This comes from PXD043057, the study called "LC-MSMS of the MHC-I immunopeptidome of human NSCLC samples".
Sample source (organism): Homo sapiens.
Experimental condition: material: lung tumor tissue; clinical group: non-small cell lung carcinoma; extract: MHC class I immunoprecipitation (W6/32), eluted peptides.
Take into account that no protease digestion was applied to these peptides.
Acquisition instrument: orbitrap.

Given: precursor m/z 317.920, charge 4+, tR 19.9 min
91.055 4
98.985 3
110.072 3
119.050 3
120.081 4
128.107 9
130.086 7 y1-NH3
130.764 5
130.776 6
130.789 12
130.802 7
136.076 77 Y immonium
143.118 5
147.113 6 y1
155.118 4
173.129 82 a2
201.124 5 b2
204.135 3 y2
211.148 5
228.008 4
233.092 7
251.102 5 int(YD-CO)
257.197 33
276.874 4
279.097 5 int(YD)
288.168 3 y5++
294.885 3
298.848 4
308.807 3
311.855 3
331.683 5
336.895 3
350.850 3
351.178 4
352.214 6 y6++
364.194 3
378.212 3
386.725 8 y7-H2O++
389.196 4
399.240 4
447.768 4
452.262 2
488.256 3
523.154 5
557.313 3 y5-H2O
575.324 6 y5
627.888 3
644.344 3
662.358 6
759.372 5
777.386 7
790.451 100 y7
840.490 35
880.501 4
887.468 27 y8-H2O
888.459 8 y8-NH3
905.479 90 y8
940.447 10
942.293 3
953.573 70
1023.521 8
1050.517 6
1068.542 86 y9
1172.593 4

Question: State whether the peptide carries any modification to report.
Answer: No, nothing to report.

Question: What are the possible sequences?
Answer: SIYDSKRQSGK
Probability correct: 99%

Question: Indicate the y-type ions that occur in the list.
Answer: y1, y2, y5, y6, y7, y8 and y9.

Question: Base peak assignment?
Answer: That's y7 at m/z 790.451, in other words the last 7 residues (SKRQSGK), charge 1+.